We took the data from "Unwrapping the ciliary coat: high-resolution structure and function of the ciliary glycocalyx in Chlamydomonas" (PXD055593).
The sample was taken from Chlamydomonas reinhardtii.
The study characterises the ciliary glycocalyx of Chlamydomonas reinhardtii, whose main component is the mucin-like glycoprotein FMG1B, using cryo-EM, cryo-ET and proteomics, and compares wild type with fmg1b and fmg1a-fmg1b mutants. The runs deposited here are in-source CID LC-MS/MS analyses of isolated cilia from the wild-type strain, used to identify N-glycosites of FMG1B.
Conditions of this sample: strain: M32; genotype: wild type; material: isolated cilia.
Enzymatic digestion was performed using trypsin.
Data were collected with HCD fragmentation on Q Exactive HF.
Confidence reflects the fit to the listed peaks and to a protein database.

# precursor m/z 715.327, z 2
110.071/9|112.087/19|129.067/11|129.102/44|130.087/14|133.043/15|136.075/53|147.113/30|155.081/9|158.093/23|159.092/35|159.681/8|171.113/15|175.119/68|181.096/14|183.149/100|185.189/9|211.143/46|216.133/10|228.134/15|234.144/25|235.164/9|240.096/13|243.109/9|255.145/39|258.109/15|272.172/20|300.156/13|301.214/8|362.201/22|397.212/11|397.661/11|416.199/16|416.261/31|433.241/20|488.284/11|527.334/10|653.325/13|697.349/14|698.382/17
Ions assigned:
147.11,y(1)
234.14,y(2)
362.20,y(4)
433.24,y(5)
653.33,y(7)
211.14,b(2)
129.10,y(1)-H2O
130.09,y(1)-NH3
216.13,y(2)-H2O
183.15,a(2)
133.04,imm C(cam)
136.08,imm Y
Candidate sequences:
* PLYC[+57.0215]NEGYAGASK	confident
Chemical formula: C62H92N16O21S | Share of listed intensity explained: 45% | Bonds covered: 6 of 12 | Taxon: Chlamydomonas reinhardtii | Measured neutral mass: 1428.639 Da